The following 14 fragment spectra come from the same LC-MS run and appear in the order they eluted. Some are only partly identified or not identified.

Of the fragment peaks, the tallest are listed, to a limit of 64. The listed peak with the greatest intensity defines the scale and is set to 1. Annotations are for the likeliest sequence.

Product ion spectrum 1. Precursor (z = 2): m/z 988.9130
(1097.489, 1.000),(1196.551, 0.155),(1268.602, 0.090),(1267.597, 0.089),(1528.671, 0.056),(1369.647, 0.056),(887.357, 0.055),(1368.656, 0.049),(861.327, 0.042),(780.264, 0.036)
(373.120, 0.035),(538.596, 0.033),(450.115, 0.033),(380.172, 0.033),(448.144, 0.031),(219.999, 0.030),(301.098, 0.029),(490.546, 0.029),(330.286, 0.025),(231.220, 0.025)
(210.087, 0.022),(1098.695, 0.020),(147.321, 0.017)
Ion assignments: 1097.489 [y9], 1196.551 [y10], 1268.602 [y11 M+1], 1267.597 [y11], 1528.671 [y13], 887.357 [y7], 1368.656 [y12], 861.327 [b8-18], 780.264 [b7], 450.115 [int(C[+57.0215]EC[+57.0215])], 448.144 [b4], 301.098 [b3-18]
Peptide call: GTC[+57.0215]EC[+57.0215]TAVPIC[+57.0215]C[+57.0215]GTAYR selected as M+1 (very likely)
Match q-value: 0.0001
Source protein: Elongation factor G (fusA, B0MHE9)
Measured neutral mass: 1975.811 Da (M+1 peak)
Order taken from the database: G1-E4, P9-I10, C11-R17

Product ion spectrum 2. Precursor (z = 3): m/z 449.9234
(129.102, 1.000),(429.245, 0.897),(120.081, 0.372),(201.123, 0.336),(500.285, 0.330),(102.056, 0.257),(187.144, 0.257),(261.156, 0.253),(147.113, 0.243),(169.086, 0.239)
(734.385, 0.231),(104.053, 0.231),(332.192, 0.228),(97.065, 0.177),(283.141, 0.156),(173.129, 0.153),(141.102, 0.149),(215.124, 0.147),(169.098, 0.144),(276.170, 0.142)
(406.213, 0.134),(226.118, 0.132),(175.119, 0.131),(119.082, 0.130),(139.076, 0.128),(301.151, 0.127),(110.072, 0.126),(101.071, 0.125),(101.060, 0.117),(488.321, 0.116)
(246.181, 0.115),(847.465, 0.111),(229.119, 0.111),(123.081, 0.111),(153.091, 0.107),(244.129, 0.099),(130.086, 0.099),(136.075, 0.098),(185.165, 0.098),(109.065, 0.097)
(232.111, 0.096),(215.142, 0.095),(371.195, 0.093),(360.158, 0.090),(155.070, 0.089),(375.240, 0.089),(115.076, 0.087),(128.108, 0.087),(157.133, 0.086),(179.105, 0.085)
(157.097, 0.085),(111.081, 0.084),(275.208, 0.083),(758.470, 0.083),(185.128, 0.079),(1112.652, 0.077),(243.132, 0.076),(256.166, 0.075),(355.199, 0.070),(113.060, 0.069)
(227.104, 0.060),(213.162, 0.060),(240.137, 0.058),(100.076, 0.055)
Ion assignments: 129.102 [y1-18], 429.245 [y4], 120.081 [immonium F], 500.285 [y5], 261.156 [y2], 147.113 [y1], 734.385 [b6], 104.053 [immonium M], 332.192 [y3], 283.141 [int(PAN)], 215.124 [y4^2], 276.170 [b2], 488.321 [b4], 847.465 [b7], 244.129 [y2-17], 130.086 [y1-17], 360.158 [int(IMD)], 375.240 [b3]
Peptide call: FKVIMDIAPANK selected as M+1 (near certain)
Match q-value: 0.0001
Source protein: Histidine triad domain protein (ANACAC_03075, B0MHW3)
Measured neutral mass: 1346.748 Da (M+1 peak)
Order taken from the database: F1-K2, M5-D6

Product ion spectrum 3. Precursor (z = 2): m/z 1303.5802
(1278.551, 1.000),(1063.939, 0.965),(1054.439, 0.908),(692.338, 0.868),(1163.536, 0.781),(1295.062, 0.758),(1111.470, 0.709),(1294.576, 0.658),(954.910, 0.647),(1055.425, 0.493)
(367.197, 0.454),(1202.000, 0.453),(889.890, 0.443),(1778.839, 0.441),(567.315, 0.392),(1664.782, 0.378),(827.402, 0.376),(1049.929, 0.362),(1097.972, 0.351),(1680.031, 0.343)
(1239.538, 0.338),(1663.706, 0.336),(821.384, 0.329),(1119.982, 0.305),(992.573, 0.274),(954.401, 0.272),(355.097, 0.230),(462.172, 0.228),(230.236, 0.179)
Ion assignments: 1278.551 [b11], 1054.439 [b18-18^2], 692.338 [b6], 1163.536 [b10], 1111.470 [b19-17^2], 1294.576 [p-17^2], 954.910 [b16^2 M+1], 367.197 [y3], 889.890 [b15^2], 567.315 [y5], 827.402 [y7], 1663.706 [b14], 821.384 [b7], 1119.982 [b19^2], 954.401 [b16^2]
Peptide call: RVYTGDEINDDFTHDEMSIYGK selected as M+1 (very likely)
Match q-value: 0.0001
Source protein: Glycolate oxidase, subunit GlcD (ANACAC_01345, B0MCQ3)
Measured neutral mass: 2605.146 Da (M+1 peak)
Order taken from the database: R1-D6, I8-D10, F12-H14, S18-I19, Y20-K22

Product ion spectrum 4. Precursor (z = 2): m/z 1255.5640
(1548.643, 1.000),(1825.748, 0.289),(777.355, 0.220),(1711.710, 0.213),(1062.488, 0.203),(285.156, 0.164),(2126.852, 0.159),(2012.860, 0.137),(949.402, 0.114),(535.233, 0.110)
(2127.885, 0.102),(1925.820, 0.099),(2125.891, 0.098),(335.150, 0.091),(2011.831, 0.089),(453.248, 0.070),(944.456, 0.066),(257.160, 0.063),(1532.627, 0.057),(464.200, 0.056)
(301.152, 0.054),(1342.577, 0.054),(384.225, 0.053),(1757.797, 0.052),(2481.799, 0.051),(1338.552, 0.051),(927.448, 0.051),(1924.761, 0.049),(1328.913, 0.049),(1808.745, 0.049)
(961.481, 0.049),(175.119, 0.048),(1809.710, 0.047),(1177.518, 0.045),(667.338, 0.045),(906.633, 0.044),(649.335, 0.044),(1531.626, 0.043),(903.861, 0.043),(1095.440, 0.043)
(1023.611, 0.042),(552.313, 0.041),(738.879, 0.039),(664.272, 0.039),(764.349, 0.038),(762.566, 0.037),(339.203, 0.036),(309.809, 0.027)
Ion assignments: 1548.643 [y13], 1825.748 [y15], 777.355 [y6], 1711.710 [y14], 1062.488 [y9], 285.156 [b3], 949.402 [y8], 535.233 [y4], 2125.891 [y18], 335.150 [y2], 2011.831 [y17], 944.456 [b9-17], 257.160 [a3], 1532.627 [y13-17 M+1], 301.152 [int(VNS)], 384.225 [b4], 961.481 [b9], 175.119 [y1], 1177.518 [y10], 667.338 [b7-17], 1531.626 [y13-17], 664.272 [y5]
Peptide call: GNIVNSVNYPNC[+57.0215]DLGDIEAEC[+57.0215]R selected as M+1 (near certain)
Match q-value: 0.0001
Source protein: D-3-phosphoglycerate dehydrogenase (pdxB, B0MCE6)
Measured neutral mass: 2509.113 Da (M+1 peak)
Order taken from the database: G1-I3, S6-V7, P10-C12, G15-D16, A19-E20

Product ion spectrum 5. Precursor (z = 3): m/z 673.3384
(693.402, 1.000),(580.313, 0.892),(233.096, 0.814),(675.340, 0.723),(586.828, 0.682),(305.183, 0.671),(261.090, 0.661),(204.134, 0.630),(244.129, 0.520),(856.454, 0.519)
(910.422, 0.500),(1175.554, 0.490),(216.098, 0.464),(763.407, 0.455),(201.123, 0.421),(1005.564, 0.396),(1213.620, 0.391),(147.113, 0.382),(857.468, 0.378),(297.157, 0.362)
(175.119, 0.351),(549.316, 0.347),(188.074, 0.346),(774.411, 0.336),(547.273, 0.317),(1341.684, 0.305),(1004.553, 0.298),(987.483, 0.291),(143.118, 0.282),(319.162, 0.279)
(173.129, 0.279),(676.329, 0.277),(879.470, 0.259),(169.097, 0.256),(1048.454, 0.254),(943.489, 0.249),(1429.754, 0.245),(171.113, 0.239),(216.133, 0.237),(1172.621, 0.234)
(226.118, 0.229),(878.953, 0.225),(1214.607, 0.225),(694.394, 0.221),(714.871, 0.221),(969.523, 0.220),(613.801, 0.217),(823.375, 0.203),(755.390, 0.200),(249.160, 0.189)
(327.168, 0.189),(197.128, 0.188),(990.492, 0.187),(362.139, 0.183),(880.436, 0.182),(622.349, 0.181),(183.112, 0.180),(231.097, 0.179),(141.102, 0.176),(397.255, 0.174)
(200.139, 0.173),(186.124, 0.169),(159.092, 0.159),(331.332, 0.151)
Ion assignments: 693.402 [y6], 580.313 [y5], 233.096 [a2], 305.183 [y3], 261.090 [b2], 204.134 [y2], 856.454 [y7], 1213.620 [y10], 147.113 [y1], 1341.684 [y11], 1048.454 [b9], 943.489 [y16^2], 878.953 [y15^2], 714.871 [y12^2], 969.523 [y8], 362.139 [b3], 186.124 [y2-18]
Peptide call: METNISKEDLYLFQTGK selected as M+1 (near certain)
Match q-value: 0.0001
Source protein: 1,4-alpha-glucan branching enzyme GlgB (glgB, B0M9W1)
Measured neutral mass: 2016.993 Da (M+1 peak)
Order taken from the database: N4-I5, E8-D9, F13-Q14

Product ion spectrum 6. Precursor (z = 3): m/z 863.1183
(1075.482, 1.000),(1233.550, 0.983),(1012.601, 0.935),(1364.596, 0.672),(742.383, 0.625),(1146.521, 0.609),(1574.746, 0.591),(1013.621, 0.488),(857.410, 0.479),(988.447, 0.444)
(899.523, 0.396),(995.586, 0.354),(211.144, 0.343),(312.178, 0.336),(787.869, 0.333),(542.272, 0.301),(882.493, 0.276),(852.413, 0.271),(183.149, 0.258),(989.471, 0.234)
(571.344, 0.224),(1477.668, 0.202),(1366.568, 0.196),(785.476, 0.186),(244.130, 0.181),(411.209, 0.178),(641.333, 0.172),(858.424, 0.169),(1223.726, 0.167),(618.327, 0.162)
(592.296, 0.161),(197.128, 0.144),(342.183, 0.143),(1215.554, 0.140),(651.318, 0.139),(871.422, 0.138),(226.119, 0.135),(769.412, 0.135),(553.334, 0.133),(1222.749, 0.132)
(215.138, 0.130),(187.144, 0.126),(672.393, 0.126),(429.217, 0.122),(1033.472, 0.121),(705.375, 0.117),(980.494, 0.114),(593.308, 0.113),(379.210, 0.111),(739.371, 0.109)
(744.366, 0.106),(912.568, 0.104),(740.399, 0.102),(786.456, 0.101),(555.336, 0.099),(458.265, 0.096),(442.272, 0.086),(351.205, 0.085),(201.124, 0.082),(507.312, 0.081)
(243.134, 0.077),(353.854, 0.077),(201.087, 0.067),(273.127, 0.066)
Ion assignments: 1075.482 [y9], 1233.550 [y11], 1012.601 [b9], 1364.596 [y12], 742.383 [y6], 1146.521 [y10], 1574.746 [y14], 857.410 [y7], 988.447 [y8], 899.523 [b8], 995.586 [b9-17], 211.144 [int(IP)], 312.178 [y2], 787.869 [y14^2], 542.272 [y4], 882.493 [b8-17], 183.149 [int(IP-28)], 571.344 [b5], 1477.668 [y13], 785.476 [b7], 244.130 [int(DK)], 641.333 [y5], 197.128 [b2-18], 342.183 [int(PLM)], 1215.554 [y11-18], 553.334 [b5-18], 1222.749 [b11], 215.138 [b2], 187.144 [a2], 672.393 [b6], 429.217 [y7^2], 555.336 [b10^2], 458.265 [b4], 201.124 [int(TV)]
Peptide call: LTDKITLNIPLMSASMDTVTEHR selected as M+1 (near certain)
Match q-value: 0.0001
Source protein: Inosine-5'-monophosphate dehydrogenase (guaB, B0MGB3)
Measured neutral mass: 2586.333 Da (M+1 peak)
Order taken from the database: L1-T2, D3-K4, T20-E21, H22-R23

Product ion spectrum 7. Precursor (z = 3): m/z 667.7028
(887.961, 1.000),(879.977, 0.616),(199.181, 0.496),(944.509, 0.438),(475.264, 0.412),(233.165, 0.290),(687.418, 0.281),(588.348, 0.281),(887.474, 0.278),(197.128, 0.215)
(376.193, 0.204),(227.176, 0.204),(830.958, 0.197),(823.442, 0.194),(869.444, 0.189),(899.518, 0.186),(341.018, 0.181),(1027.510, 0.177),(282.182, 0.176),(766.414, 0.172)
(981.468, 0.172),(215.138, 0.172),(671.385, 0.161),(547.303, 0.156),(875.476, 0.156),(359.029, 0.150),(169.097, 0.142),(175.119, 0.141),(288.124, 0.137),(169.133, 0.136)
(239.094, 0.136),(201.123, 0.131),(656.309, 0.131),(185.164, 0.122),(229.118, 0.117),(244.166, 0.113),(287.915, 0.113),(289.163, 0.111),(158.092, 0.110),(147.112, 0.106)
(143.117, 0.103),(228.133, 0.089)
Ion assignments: 887.961 [y14^2], 199.181 [a2], 944.509 [y15^2], 227.176 [b2], 830.958 [y13^2], 823.442 [y6], 869.444 [b7], 766.414 [y12^2], 547.303 [y4], 175.119 [y1], 158.092 [y1-17]
Peptide call: ILNEQDRPIVYLLW[+15.9949]GR (likely)
Measured neutral mass: 2000.087 Da

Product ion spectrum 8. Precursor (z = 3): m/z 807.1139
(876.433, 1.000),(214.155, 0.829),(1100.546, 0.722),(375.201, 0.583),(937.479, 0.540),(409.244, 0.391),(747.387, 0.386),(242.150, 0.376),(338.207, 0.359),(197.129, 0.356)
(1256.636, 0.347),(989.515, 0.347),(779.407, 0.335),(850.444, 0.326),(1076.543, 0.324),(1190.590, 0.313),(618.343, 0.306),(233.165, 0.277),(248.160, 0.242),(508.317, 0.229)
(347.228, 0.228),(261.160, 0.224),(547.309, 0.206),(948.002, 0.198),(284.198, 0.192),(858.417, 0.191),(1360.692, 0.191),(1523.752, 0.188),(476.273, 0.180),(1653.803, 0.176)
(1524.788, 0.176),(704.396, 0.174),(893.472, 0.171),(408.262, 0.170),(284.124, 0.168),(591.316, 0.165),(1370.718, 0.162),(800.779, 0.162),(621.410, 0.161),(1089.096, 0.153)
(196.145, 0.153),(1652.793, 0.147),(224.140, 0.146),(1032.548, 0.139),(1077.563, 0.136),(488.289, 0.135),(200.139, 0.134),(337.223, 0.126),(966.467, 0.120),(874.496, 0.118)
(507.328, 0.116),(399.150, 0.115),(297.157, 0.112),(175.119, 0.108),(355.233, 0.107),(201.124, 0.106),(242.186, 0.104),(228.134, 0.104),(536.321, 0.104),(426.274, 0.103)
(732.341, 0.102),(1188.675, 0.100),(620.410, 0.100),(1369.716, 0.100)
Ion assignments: 876.433 [y8], 214.155 [a2], 409.244 [b4-17], 747.387 [y7], 242.150 [b2], 338.207 [b3-17], 989.515 [y9], 1076.543 [y10], 1190.590 [y11], 618.343 [y6], 248.160 [y2], 508.317 [b5-17], 347.228 [y3], 547.309 [y5], 284.198 [int(LAV)], 858.417 [y8-18], 1360.692 [y13], 1523.752 [y14], 476.273 [y4], 1653.803 [y15 M+1], 408.262 [b4-18], 800.779 [p-18^3], 621.410 [b6-18 M+1], 1089.096 [y20^2], 1652.793 [y15], 224.140 [b2-18], 1032.548 [y19^2], 1077.563 [b20-17^2], 200.139 [int(IN-28)], 337.223 [b3-18], 507.328 [b5-18], 355.233 [b3], 201.124 [int(SI)], 242.186 [int(LK)], 228.134 [int(IN)], 426.274 [b4], 620.410 [b6-18]
Peptide call: QILAVLKEYGINSIEEAAEVTK selected as M+1 (near certain)
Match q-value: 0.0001
Source protein: GGGtGRT protein (ANACAC_01373, B0MCT1)
Measured neutral mass: 2418.320 Da (M+1 peak)
Order taken from the database: Q1-I2, V5-K7, G10-I11, T21-K22

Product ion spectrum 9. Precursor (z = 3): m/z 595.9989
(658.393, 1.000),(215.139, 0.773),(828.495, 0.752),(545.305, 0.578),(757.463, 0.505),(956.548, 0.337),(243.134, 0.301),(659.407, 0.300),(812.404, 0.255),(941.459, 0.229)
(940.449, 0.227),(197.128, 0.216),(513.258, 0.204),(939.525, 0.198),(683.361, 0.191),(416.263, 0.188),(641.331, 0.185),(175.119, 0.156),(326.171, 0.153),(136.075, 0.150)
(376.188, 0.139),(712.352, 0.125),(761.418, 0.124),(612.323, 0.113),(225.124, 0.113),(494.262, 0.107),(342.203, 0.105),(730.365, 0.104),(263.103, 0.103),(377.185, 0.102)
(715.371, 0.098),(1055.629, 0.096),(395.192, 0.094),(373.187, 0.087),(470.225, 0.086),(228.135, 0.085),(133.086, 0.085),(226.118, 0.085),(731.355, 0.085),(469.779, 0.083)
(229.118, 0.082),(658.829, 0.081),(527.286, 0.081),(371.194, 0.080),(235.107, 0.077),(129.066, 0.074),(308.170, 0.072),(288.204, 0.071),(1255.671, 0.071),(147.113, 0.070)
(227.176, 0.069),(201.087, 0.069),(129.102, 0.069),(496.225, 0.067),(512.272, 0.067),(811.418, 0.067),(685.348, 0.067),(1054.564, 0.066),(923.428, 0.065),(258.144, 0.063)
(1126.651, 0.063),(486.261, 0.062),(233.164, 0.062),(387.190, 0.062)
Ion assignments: 658.393 [y5], 215.139 [a2], 828.495 [y7], 545.305 [y4], 757.463 [y6], 956.548 [y8], 243.134 [b2], 941.459 [b9-17 M+1], 940.449 [b9-17], 939.525 [y8-17], 416.263 [y3], 175.119 [y1], 326.171 [b3-18], 712.352 [b7-18], 225.124 [b2-18], 342.203 [int(VLE)], 730.365 [b7], 1055.629 [y9], 228.135 [int(VQ)], 469.779 [y8-18^2], 229.118 [int(VE)], 527.286 [y4-18], 371.194 [int(LEQ)], 288.204 [y2], 201.087 [int(EA)], 512.272 [b5-18], 811.418 [b8-18], 1126.651 [y10], 387.190 [int(SVEA)]
Peptide call: EITSVEAVQAVLEQIR selected as M+1 (near certain)
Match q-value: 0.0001
Source protein: Glutamyl-tRNA(Gln) amidotransferase subunit A (gatA, B0MG89)
Measured neutral mass: 1784.975 Da (M+1 peak)
Order taken from the database: E1-I2, T3-E6

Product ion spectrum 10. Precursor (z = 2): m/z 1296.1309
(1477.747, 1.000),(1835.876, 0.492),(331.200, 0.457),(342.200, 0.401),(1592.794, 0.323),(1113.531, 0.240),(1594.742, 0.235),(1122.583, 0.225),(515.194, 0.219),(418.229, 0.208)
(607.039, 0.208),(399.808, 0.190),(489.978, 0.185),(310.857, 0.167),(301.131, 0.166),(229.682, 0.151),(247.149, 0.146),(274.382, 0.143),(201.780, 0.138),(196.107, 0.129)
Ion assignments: 1477.747 [y13], 1835.876 [y16], 331.200 [y3], 342.200 [b3], 1592.794 [y14], 1113.531 [b9], 418.229 [y4], 301.131 [int(NW)]
Peptide call: IDIINWNEDPC[+57.0215]VYIENALSPSK selected as M+1 (very likely)
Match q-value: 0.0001
Source protein: Transcription termination/antitermination protein NusA (nusA, B0MD27)
Measured neutral mass: 2590.247 Da (M+1 peak)
Order taken from the database: I1-I3, I4-W6, N7-E8, P10-L18, P20-K22

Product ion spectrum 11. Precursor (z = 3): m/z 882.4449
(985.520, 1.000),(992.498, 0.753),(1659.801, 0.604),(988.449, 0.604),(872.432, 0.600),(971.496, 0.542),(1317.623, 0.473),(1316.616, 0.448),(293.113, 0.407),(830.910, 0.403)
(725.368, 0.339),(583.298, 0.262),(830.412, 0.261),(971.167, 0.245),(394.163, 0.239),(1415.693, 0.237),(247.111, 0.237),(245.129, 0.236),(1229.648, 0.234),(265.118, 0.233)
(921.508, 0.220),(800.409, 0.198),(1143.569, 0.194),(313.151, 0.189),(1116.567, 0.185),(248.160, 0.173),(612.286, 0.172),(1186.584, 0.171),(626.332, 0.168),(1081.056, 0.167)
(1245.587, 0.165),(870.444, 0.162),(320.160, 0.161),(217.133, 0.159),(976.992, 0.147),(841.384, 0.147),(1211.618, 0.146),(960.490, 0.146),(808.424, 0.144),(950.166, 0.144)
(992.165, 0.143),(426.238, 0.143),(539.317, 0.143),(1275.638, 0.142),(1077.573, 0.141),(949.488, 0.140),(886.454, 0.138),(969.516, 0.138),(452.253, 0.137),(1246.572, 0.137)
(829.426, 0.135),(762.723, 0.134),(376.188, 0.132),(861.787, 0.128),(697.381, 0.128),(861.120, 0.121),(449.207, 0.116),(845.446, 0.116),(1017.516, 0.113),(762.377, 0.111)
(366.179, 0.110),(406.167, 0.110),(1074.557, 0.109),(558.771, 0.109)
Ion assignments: 985.520 [b8], 1659.801 [y14], 988.449 [y8], 872.432 [b7], 1317.623 [y11 M+1], 1316.616 [y11], 830.910 [y14^2 M+1], 725.368 [b6], 583.298 [y5], 830.412 [y14^2], 1415.693 [y12], 247.111 [b2], 245.129 [int(PF)], 1229.648 [b10], 1116.567 [b19-18^2], 248.160 [y2], 612.286 [b5], 1245.587 [y10], 217.133 [int(PF-28)], 841.384 [y7], 1211.618 [b10-18], 960.490 [y16^2], 452.253 [y4], 376.188 [int(DIF)], 366.179 [int(IHD)], 1074.557 [y18^2], 558.771 [y9^2]
Peptide call: VM[+15.9949]IHDIFIPFVAEKFEEMGFTK selected as M+1 (near certain)
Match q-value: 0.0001
Source protein: 3-isopropylmalate dehydratase large subunit (leuC, B0MIU0)
Measured neutral mass: 2644.313 Da (M+1 peak)
Order taken from the database: V1-M2, I3-H4, P9-F10, G19-F20, T21-K22

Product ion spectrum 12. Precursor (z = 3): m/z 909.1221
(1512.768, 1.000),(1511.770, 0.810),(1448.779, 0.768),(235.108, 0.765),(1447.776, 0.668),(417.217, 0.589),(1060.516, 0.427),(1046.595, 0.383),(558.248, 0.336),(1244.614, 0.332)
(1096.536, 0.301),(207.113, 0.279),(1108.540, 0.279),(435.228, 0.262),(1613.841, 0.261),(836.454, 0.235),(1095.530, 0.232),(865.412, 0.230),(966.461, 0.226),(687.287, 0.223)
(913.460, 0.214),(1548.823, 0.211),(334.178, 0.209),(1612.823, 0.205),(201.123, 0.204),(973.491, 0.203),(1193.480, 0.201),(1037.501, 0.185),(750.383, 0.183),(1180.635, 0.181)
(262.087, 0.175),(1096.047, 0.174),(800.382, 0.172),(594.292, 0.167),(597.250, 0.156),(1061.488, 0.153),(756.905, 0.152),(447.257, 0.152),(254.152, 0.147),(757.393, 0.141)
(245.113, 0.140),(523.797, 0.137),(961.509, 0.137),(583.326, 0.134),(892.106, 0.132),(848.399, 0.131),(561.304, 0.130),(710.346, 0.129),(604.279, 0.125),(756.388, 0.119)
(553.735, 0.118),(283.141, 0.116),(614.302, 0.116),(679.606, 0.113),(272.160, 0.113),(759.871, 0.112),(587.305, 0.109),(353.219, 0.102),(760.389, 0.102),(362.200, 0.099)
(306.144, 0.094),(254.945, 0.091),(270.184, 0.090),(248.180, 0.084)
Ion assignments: 1512.768 [y13 M+1], 1511.770 [y13], 1448.779 [y13-64 M+1], 235.108 [b2], 1447.776 [y13-64], 417.217 [b4-18], 558.248 [y4], 1244.614 [y10], 207.113 [a2], 435.228 [b4], 1095.530 [y21^2], 687.287 [y5], 913.460 [y7], 1548.823 [y14-64], 334.178 [b3], 1612.823 [y14], 800.382 [y6], 254.152 [int(AVT-18)], 756.388 [y13^2], 614.302 [y10-17^2], 272.160 [int(AVT)]
Peptide call: YAVTVAGGGSTFTPGIALM[+15.9949]LLEHMDR selected as M+2 (very likely)
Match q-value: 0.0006
Source protein: Maltose-6'-phosphate glucosidase MalH (malH, B0MHY0)
Measured neutral mass: 2724.344 Da (M+2 peak)
Order taken from the database: Y1-A2, A6-F12, P14-I16, A17-M19, H23-R26

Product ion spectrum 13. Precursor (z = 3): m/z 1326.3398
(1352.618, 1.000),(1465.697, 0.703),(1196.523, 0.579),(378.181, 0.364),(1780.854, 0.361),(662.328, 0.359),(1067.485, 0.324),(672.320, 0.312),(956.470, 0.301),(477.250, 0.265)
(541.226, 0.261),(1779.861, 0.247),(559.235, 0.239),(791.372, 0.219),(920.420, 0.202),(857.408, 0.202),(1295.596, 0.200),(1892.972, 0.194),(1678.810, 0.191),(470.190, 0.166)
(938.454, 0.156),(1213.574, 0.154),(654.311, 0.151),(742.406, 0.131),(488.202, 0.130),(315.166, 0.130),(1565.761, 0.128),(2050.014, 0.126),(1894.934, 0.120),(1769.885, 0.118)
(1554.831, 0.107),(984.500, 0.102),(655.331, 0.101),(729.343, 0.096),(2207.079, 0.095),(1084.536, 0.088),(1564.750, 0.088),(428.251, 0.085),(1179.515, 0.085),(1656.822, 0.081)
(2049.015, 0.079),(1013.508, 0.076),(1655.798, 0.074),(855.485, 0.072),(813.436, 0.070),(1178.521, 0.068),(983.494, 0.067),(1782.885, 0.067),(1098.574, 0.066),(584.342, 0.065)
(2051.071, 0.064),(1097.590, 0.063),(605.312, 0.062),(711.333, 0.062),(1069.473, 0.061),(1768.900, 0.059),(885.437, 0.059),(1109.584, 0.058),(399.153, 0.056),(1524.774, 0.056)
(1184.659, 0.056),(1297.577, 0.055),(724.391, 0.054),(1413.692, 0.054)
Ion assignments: 1352.618 [y12], 1465.697 [y13], 1196.523 [y10], 378.181 [y3], 1780.854 [y16 M+1], 662.328 [y6], 1067.485 [y9], 672.320 [b7], 956.470 [b10], 477.250 [y4], 541.226 [b6-18], 1779.861 [y16], 559.235 [b6], 791.372 [y7], 920.420 [y8], 857.408 [b9], 1295.596 [y11], 1892.972 [y17], 1678.810 [y15], 470.190 [b5-18], 938.454 [b10-18], 1213.574 [b13], 654.311 [b7-18], 488.202 [b5], 315.166 [int(TNV)], 1565.761 [y14 M+1], 2050.014 [y19 M+1], 729.343 [b8], 2207.079 [y21], 1084.536 [b12], 1564.750 [y14], 428.251 [int(VITN)], 1179.515 [y10-17], 2049.015 [y19], 1013.508 [b11], 1655.798 [b17], 1178.521 [y10-18], 605.312 [y5], 711.333 [b8-18], 1768.900 [b18], 399.153 [b4-18], 1413.692 [b15]
Peptide call: EATDAALGQVGAELSELLGTGVITNVIGVEFEEGQVC[+57.0215]AK selected as M+2 (near certain)
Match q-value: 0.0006
Source protein: Electron transfer flavoprotein small subunit (etfB, B0MCQ5)
Measured neutral mass: 3975.998 Da (M+2 peak)
Order taken from the database: E1-A5, L14-S15, E16-L17, G19-T20, G21-V22, C37-K39

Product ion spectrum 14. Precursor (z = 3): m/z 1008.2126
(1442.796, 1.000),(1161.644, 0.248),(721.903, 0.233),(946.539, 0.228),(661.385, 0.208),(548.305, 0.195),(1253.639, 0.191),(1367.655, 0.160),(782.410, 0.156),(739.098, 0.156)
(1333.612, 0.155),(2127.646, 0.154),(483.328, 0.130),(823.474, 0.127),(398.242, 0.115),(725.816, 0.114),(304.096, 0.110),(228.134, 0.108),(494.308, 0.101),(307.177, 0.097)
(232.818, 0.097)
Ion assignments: 1442.796 [y13], 1161.644 [y10], 721.903 [y13^2], 946.539 [y8], 661.385 [y6], 548.305 [y5], 1367.655 [b12], 398.242 [b4], 304.096 [int(MGD)], 228.134 [b2]
Peptide call: NLLGLVYYQMGDIVPALSQWVISSNLK selected as M+1 (very likely)
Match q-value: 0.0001
Source protein: Tetratricopeptide repeat protein (ANACAC_00119, B0M9F6)
Measured neutral mass: 3021.616 Da (M+1 peak)
Order taken from the database: N1-L2, L3-G4, L5-D12, I13-V14, P15-L17, S18-Q19, W20-V21, S23-K27

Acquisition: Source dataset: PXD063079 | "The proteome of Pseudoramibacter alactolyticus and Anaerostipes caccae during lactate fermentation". The study's record names Anaerostipes caccae and Pseudoramibacter alactolyticus. Proteomics of the chain-elongating bacteria Pseudoramibacter alactolyticus and Anaerostipes caccae grown on lactate with added acetate. For P. alactolyticus, the effect of leaving out acetate on the soluble proteome was also tested by comparing cultures grown on lactate with and without acetate. Recorded for this sample: material: cells; time: mid-exponential phase. The digestion used trypsin. Setup: Q Exactive, HCD.